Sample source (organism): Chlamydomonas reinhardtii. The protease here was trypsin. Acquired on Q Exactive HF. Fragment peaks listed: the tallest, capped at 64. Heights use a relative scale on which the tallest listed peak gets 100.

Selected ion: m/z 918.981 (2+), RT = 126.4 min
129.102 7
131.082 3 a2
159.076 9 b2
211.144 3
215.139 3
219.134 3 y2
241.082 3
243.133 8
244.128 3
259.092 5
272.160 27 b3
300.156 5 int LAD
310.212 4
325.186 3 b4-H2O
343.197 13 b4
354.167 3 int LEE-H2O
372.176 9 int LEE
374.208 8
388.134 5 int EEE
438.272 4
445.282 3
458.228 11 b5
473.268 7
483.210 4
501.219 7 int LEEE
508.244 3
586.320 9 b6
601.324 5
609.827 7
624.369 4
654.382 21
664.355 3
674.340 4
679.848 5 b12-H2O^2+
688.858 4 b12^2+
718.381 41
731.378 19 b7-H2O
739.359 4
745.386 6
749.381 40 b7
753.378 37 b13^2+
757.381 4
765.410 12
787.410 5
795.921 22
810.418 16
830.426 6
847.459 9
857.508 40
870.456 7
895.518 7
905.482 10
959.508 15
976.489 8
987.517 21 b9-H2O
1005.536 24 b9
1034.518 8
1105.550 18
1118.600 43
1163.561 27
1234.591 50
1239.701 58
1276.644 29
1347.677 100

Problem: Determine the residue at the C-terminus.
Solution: Serine [S].

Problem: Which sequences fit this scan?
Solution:
#1 SALADKYKQLEEELLS (secure)

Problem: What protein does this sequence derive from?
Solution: Uncharacterized protein (CHLRE_03g157700v5, A8J7H8), residues 81 to 96.

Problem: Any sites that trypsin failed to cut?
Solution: Missed sites: 2, after K6 and K8.

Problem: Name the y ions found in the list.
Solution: y2.